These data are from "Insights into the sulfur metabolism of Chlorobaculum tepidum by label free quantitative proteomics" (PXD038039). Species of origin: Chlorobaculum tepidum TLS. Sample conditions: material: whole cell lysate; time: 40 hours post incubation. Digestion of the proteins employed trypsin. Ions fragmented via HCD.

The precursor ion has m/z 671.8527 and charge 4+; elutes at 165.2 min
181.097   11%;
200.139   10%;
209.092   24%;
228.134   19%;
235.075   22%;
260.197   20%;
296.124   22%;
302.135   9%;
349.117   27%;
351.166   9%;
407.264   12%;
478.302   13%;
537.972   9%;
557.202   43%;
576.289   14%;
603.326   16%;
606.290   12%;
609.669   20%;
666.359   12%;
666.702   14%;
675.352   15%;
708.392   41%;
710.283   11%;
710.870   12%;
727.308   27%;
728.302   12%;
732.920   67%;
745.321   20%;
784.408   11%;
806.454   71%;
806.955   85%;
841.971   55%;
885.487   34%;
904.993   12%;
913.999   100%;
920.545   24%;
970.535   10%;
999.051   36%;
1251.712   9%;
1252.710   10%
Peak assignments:
y2 +LK: 260.197
y3 +F: 407.264
y4 +A: 478.302
y6 +TE: 708.392
y8 +LV: 920.545
y11 +PPH: 1251.712
y13^2 +GR: 732.920
y14^2 +F: 806.454
y14^3: 537.972
y15^2 +A: 841.971
y16^2 +S: 885.487
y17^2 +G: 913.999
y17^3: 609.669
y18^2 +L: 970.535
y19^2 +G: 999.051
b7: 745.321
y17-H2O^2: 904.993
b2-H2O: 209.092
b3-H2O: 296.124
b5-H2O: 557.202
b7-H2O: 727.308
internal NL-CO: 200.139
internal NL: 228.134
internal SM(+15.99): 235.075
internal TEA: 302.135
internal SM(+15.99)N: 349.117
y14^2 isotope: 806.955
y11 isotope: 1252.710
Top hit: EPSM(+15.99)NLGLGSAFGRPPHLVTEAFLK, very strong
Theoretical neutral mass: 2683.3792 Da
Share of listed intensity explained: 85%
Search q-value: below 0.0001
Protein's organism: Chlorobaculum tepidum
Precursor neutral mass: 2683.382 Da
Order not shown by the fragments: E1-L6, G13-R14, P15-H17, L18-V19, T20-E21, L24-K25